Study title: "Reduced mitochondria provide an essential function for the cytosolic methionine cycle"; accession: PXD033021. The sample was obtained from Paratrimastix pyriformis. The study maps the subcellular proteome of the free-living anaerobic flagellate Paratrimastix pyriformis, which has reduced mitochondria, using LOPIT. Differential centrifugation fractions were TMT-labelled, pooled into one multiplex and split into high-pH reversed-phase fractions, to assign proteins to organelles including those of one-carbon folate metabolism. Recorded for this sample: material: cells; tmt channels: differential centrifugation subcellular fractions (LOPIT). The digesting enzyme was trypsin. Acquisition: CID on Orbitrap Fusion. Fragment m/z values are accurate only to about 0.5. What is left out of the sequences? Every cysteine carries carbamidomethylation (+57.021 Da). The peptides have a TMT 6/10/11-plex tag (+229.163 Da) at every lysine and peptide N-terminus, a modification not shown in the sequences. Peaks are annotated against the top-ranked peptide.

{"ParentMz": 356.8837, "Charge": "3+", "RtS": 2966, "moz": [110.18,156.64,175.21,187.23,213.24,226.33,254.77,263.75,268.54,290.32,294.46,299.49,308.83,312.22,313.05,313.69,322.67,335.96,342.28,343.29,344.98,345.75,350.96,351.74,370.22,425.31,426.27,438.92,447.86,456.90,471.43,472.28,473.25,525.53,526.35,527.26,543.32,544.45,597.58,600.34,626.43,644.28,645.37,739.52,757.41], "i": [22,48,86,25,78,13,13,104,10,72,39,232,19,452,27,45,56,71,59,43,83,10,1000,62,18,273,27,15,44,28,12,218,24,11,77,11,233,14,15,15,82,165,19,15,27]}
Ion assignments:
  175.21 y1 +R
  312.22 y2 +H
  156.64 y2++
  425.31 y3 +I
  213.24 y3++
  526.35 y4 +T
  263.75 y4++
  299.49 y5++ +A
  343.29 b1 +L
  472.28 b2 +E
  543.32 b3 +A
  644.28 b4 +T
  322.67 b4++
  757.41 b5 +I
  447.86 b6++ +H
  290.32 y5-H2O++
  626.43 b4-H2O
  313.69 b4-H2O++
  350.96 precursor-H2O+++
  110.18 immonium H
  426.27 y3 isotope
  473.25 b2 isotope
  527.26 y4 isotope
  544.45 b3 isotope
  645.37 b4 isotope
Assignment: LEATIHR
P(correct): 0.99
Mods: only the fixed ones | Elemental formula: C44[13C]4H82N13[15N]O13 | Theoretical neutral mass: 1067.6290 Da | Error: +0.2 ppm | Explained intensity: 86% | Bond coverage: 6 of 6 | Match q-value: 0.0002 | Protein match: Cullin 1 (PAPYR_2292, A0ABQ8UQZ9) | Residues whose order the peaks leave open: none